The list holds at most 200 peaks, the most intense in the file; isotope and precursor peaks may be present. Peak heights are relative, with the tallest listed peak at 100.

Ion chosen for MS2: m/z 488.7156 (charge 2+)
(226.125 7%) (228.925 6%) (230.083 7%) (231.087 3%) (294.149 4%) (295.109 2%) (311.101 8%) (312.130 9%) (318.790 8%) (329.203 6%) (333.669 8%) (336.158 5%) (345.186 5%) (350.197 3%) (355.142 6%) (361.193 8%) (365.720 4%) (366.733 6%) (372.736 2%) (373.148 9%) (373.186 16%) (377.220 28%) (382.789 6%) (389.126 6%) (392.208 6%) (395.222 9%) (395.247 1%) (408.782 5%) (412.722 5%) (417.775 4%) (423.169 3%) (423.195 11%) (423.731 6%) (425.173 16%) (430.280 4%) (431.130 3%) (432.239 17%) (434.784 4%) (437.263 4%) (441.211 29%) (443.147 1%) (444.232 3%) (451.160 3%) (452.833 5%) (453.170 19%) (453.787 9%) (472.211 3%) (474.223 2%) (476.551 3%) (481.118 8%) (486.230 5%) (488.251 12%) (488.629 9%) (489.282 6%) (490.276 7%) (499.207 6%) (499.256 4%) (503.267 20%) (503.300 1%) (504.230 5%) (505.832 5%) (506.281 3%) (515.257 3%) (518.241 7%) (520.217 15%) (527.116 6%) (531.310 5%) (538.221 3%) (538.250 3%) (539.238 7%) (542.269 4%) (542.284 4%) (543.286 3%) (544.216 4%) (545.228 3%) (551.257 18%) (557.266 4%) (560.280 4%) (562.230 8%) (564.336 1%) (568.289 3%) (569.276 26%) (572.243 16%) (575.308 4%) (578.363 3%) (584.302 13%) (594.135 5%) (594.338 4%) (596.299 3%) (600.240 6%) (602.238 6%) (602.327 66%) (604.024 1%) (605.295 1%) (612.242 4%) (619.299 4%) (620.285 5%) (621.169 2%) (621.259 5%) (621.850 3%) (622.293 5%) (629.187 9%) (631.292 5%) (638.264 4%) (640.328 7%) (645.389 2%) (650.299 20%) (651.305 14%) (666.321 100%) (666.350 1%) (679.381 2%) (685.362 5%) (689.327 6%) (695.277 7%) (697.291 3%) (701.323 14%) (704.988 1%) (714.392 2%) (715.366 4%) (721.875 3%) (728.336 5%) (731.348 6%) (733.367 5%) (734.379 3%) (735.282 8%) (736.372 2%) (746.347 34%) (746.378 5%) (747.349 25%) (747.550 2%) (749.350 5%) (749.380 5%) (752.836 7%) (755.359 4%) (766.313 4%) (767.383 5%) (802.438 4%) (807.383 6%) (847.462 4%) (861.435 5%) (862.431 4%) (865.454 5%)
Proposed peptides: {"YM(+15.99)PQFM(+15.99)K": "98%"}
Mods: oxidation on M2 and oxidation on M6 | Molecular formula: C44H65N9O12S2 | Intensity explained: 22% | Backbone bonds with an ion: 4 of 6 | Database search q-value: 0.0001 | Neutral mass: 975.417 Da | Order not fixed by the main ion series: Y1-M2, M6-K7
Assigned peaks:
- y2, 294.149
- b2, 311.101
- y5++, 333.669
- y3, 441.211
- y4, 569.276
- y5-CH4SO, 602.327
- y5, 666.321

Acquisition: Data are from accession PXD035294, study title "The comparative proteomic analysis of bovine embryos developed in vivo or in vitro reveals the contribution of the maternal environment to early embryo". Organism: Bos taurus. Conditions of this sample: material: pool of 4 embryos; time: 4-6 cell stage. Proteins were proteolysed with trypsin. Note that the instrument was timsTOF.